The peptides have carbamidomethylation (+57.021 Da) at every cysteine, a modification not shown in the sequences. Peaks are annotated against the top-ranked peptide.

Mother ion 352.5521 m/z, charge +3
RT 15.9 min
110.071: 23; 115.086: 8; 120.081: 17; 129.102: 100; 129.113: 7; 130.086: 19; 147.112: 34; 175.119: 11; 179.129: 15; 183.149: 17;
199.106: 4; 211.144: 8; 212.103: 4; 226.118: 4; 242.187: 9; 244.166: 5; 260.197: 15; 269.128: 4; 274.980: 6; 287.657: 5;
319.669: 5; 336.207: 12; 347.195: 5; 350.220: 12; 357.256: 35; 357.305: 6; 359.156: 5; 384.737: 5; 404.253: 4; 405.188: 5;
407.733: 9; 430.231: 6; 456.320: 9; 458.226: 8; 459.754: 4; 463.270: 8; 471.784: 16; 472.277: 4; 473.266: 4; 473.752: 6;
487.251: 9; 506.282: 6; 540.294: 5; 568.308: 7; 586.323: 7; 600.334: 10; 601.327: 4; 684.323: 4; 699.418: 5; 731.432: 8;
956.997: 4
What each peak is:
y1: 147.112
y2: 260.197
y3: 357.256
y3^2: 179.129
y4: 456.320
y6^2: 350.220
y7^2: 407.733
y8^2: 471.784
b2: 242.187
b5: 600.334
y1-18: 129.102
y1-17: 130.086
y8-17^2: 463.270
int KDD: 359.156
int DDKV: 458.226
int KDDK: 487.251
Proposed sequence: LKDDKVPLK
Posterior probability: 0.99
Chemical formula: C48H86N12O14
Theoretical neutral mass: 1054.6386 Da
Precursor mass error: -3.9 ppm
From protein: E3 ubiquitin-protein ligase RNF213 (Rnf213, A0A9J7H2D3)
Neutral mass: 1054.634 Da

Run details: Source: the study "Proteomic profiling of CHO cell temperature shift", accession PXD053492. Origin (species): Cricetulus griseus. Conditions of this sample: strain: CHO-K1 (monoclonal antibody producing); material: cells; medium: SFM-II; treatment: 37 °C (no shift). Digestion protease: trypsin. Fragmentation by HCD; spectra measured on Orbitrap Eclipse.